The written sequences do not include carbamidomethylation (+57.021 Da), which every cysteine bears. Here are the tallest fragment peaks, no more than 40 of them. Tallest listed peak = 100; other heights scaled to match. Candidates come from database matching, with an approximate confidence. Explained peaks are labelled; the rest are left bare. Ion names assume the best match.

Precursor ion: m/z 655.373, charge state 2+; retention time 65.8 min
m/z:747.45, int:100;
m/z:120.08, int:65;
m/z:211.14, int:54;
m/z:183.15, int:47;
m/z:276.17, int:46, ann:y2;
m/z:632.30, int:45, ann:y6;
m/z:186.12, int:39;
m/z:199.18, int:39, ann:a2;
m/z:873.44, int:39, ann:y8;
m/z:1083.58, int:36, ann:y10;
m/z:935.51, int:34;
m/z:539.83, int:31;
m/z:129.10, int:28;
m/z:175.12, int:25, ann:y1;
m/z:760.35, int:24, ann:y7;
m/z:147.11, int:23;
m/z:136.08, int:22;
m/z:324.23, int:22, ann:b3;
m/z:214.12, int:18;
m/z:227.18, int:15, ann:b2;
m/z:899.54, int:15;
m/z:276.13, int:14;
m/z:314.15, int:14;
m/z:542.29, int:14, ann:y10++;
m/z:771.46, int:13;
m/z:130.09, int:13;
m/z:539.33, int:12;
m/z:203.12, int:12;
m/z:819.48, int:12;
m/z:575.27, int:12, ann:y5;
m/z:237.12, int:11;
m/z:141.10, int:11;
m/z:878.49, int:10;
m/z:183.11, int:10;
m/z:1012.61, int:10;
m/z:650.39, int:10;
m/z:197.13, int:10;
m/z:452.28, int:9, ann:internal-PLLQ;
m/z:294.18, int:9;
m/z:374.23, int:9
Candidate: LIPLLQGPSDTR, probability 0.99
PTMs: none
Molecular formula: C58H100N16O18
Explained intensity: 33%
Bonds covered: 8 of 11
Protein match: Intermembrane lipid transfer protein VPS13B (Vps13b, Q80TY5)
Protein positions: 890-901
Precursor neutral mass: 1308.731 Da
Likely co-fragmented peptide: AGFVGMPPPALPR, 2+, precursor 655.35. Ions: b3 276.13, y6 650.39, y7 747.45, y8 878.49, y9 935.51

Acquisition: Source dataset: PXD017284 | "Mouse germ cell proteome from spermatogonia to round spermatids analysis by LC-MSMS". Species of origin: Mus musculus. Recorded for this sample: material: male germ cells; fraction: fraction 5. Digestion enzyme: trypsin. Peptides were fragmented with HCD and the spectra were recorded on Q Exactive HF.